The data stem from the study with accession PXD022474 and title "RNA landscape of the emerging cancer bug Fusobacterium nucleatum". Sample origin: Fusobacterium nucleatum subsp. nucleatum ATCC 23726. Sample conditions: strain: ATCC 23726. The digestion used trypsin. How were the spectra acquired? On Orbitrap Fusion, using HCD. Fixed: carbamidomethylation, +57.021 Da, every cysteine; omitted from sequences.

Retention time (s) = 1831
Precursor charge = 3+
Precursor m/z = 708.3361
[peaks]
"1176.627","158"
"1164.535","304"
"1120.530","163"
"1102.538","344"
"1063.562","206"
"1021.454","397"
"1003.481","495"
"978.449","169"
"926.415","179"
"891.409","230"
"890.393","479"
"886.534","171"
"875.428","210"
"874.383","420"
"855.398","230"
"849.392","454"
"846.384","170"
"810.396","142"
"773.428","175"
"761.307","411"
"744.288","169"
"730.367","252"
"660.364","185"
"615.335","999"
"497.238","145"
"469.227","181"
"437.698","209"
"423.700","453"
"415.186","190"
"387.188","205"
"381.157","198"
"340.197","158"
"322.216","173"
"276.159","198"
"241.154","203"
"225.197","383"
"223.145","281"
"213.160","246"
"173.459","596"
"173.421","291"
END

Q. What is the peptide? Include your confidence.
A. {"NNDRM[Oxidation]NLFVLCDPIEEK": "very high, 99%"}

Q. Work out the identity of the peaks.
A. 615.34 is y5, 1003.48 is y8, 890.39 is y7, 874.38 is b7, 761.31 is b6, 1021.45 is b8, 1102.54 is y9, 730.37 is y6, 213.16 is internal VL, 437.70 is b7 2+, 387.19 is y3-H2O, 381.16 is b6 2+, 276.16 is y2, 744.29 is b6-NH3, 1120.53 is b9

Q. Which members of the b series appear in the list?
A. b6, b7, b8 and b9.

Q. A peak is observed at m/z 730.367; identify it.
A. Peak m/z 730.367 -> y6: the last 6 residues (DPIEEK), charge 1+.